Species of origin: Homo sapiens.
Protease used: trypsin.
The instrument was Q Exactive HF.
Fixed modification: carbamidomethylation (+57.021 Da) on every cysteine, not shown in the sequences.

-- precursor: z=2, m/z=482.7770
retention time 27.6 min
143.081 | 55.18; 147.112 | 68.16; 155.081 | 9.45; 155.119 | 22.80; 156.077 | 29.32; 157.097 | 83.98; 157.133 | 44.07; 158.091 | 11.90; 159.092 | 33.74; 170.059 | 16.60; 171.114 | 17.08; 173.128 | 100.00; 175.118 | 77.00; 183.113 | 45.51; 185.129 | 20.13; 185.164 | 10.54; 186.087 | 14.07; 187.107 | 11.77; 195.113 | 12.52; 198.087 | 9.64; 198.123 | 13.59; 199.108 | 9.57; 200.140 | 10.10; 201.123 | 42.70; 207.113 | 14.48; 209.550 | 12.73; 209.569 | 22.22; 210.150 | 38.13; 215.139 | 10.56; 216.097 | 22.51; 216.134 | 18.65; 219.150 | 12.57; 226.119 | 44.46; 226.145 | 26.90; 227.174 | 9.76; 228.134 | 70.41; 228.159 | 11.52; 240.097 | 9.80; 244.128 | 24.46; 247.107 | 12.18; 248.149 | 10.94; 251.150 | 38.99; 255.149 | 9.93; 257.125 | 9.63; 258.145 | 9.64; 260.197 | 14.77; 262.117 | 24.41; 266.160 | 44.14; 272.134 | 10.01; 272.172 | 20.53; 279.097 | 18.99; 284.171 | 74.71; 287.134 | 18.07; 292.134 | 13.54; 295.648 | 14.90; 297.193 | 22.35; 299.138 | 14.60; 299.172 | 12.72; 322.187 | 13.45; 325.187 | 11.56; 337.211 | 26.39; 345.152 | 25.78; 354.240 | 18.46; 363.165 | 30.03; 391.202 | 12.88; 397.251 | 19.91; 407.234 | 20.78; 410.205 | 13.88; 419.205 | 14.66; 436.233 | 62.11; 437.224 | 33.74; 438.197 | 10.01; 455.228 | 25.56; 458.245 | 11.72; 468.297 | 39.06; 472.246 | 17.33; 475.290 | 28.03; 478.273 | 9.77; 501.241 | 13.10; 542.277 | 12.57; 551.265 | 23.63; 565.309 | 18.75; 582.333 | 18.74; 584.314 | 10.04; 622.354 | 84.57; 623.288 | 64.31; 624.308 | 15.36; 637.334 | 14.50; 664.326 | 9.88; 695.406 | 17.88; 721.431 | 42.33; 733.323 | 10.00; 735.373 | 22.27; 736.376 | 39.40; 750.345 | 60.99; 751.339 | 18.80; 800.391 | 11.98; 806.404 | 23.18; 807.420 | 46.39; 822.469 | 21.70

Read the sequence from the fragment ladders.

The uncharged mass of the precursor at m/z 482.7770 (2+) is 963.539 Da.

The y-ion series, read from the C-terminus, with a start of 19.018 (water plus a proton):
y1 147.112: +128.094 = K
y2 260.197: +113.085 = L/I
y4 475.290: +215.093 = possibly N + T, or Q + S (order not shown)
y5 622.354: +147.064 = F
y6 721.431: +99.077 = V
y7 822.469: +101.038 = T
From: last y ion; to: whole peptide (MH+); difference: 142.08 = possibly A + A

b series, N-terminal end first, starting from the mass of a proton (1.007):
b2 143.081: +142.074 = possibly A + A
b3 244.128: +101.047 = T

Combined: {142.074}TVF{215.093}LK. These steps give only the mass of each gap. L stands for leucine or isoleucine, which have the same mass.

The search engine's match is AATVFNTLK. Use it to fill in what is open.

- AA: calculated 142.074, observed 142.074
- NT: calculated 215.091, observed 215.093
The whole peptide comes to 963.539 Da, against 963.539 measured.

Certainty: 0.99
Fragment annotation: 143.081 = b2, 147.112 = y1, 216.134 = a3, 226.119 = b3-18, 244.128 = b3, 260.197 = y2, 325.187 = b4-18, 475.290 = y4, 622.354 = y5, 721.431 = y6, 822.469 = y7